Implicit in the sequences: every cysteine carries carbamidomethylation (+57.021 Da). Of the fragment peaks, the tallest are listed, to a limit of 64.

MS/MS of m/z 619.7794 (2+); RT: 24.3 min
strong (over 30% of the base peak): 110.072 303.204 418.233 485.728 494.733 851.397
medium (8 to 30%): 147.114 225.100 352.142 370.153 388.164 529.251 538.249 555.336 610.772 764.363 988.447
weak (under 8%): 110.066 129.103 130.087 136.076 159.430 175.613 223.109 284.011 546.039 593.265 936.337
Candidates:
#1 YSHSSMQN[+0.9840]GVK, 99%
Mass error: +3.6 ppm
Intensity explained: 86%
Source protein: Sister chromatid cohesion protein DCC1 (DSCC1, Q9BVC3)
Organism: Homo sapiens
Stretches of unproven order: S5-Q7, G9-V10
Peak identities: 494.733 [y9²⁺], 851.397 [y8], 303.204 [y3], 485.728 [y9-H2O²⁺], 418.233 [y4], 110.072 [imm(H)], 370.153 [b3-H2O], 764.363 [y7], 538.249 [y10²⁺], 610.772 [precursor-H2O²⁺], 147.114 [y1], 225.100 [internal SH], 388.164 [b3], 988.447 [y9], 129.103 [y1-H2O], 130.087 [y1-NH3], 223.109 [a2], 136.076 [imm(Y)]

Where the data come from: The sample material stems from Homo sapiens. Proteins were subjected to digestion with trypsin. The fragments were produced by HCD.